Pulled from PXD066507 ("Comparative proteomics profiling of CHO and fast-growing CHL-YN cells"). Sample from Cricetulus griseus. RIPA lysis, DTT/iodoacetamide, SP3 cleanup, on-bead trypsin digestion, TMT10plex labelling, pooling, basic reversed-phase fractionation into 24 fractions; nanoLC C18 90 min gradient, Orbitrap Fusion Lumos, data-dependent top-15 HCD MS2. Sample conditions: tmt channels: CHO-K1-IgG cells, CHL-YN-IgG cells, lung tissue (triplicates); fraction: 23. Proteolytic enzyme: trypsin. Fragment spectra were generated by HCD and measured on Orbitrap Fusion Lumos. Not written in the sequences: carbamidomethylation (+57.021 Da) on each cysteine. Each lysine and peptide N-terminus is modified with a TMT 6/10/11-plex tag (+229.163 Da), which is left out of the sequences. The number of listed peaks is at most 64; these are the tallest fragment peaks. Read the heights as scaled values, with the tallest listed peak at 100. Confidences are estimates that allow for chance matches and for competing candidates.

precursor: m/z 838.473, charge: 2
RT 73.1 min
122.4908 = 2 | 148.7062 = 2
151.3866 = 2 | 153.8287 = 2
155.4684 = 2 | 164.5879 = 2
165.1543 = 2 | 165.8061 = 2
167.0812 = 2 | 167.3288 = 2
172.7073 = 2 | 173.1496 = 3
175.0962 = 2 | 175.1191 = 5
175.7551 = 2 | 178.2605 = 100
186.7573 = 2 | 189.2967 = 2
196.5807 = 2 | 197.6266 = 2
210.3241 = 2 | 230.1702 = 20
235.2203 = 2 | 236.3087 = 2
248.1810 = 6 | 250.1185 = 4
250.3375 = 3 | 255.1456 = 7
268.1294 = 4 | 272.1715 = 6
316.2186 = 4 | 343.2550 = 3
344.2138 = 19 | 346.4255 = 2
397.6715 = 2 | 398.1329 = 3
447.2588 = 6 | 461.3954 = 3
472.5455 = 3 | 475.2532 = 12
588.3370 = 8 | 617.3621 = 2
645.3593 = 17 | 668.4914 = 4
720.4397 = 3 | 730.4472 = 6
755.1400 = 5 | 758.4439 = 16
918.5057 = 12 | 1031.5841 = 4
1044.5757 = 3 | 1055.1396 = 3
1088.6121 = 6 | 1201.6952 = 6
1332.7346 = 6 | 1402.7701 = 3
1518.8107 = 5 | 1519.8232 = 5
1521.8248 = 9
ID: NMLGLPSTLFTPR
Posterior probability: 0.99
Modifications: only the fixed ones | Residues the ladder does not order: P6-T11
Assignments: 175.1191 y1 | 272.1715 y2 | 918.5057 y8 | 1031.5841 y9 | 1088.6121 y10 | 1201.6952 y11 | 1332.7346 y12 | 344.2138 b1 | 475.2532 b2 | 588.3370 b3 | 645.3593 b4 | 758.4439 b5 | 255.1456 y2-NH3 | 316.2186 a1 | 447.2588 a2 | 617.3621 a4 | 730.4472 a5 | 230.1702 intact tag